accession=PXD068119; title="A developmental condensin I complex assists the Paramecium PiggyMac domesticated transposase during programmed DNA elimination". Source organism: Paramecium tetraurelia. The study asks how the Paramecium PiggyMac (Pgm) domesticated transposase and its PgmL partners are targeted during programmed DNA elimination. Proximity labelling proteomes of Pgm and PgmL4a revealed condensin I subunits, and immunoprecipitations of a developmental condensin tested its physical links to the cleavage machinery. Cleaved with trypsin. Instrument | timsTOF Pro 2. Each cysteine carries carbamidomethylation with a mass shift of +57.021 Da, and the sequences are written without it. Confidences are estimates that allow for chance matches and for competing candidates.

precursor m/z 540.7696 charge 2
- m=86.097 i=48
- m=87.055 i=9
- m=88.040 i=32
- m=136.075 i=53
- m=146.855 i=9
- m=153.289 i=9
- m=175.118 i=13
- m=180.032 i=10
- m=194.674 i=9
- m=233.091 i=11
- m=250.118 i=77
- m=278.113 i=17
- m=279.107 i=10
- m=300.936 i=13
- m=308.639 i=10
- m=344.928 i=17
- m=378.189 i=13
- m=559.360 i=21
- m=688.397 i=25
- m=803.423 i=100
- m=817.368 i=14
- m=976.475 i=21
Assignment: NYDEAVLTR (prob. 98%)
Modified residues: none
Chemical formula: C46H73N13O17
Calculated monoisotopic mass: 1079.5247 Da
Order taken from the database: N1-Y2, A5-T8
Ion assignments:
  86.097 immonium L/I
  87.055 a1
  88.040 immonium D
  136.075 immonium Y
  175.118 y1
  250.118 a2
  278.113 b2
  559.360 y5
  688.397 y6
  803.423 y7